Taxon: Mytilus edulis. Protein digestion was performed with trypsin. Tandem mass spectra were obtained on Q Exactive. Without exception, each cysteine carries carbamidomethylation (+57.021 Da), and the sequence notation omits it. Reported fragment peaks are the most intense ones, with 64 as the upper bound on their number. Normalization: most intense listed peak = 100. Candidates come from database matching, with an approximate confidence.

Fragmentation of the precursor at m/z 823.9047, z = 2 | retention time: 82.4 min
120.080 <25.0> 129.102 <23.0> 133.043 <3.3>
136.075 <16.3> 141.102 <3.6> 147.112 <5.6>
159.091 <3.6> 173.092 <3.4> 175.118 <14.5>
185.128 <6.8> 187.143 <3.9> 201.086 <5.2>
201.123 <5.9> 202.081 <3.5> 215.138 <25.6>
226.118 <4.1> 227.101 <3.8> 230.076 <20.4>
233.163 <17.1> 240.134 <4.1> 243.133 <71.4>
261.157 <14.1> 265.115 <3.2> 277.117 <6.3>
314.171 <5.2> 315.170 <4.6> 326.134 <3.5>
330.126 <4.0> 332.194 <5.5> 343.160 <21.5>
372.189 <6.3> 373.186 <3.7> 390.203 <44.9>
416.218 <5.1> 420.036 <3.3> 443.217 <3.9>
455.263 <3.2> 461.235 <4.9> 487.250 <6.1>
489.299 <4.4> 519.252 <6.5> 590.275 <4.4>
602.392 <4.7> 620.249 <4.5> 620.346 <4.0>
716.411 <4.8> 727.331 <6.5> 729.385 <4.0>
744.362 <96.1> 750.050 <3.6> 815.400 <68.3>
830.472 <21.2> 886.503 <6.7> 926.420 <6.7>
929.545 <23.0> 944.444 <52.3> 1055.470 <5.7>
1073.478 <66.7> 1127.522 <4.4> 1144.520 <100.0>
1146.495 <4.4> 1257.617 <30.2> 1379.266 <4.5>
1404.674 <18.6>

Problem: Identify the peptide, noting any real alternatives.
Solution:
- IEFLAEEAPQESQR | 99%

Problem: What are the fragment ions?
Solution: 175.118: y(1); 519.252: y(4); 744.362: y(6); 815.400: y(7); 944.444: y(8); 1073.478: y(9); 1144.520: y(10); 1404.674: y(12); 243.133: b(2); 390.203: b(3); 373.186: y(3)-NH3; 727.331: y(6)-NH3; 926.420: y(8)-H2O; 1055.470: y(9)-H2O; 372.189: b(3)-H2O; 215.138: a(2); 173.092: int(AE-CO); 185.128: int(LA); 201.086: int(AE); 226.118: int(PQ); 233.163: int(FL-CO); 261.157: int(FL); 277.117: int(EF); 314.171: int(LAE); 332.194: int(FLA); 443.217: int(LAEE); 461.235: int(EFLA); 120.080: imm. F

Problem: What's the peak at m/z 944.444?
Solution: The peak at m/z 944.444 is assigned to y(8), which represents the last 8 residues (EAPQESQR), charge 1+.

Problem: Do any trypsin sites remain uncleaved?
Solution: Missed sites: 0.

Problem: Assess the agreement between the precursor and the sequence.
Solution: Calculated m/z 823.9047 implies an error of 0.0 ppm.

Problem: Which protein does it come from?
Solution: rhomboid protease (MEDL_11958, A0A8S3QQD3), residues 57 to 70.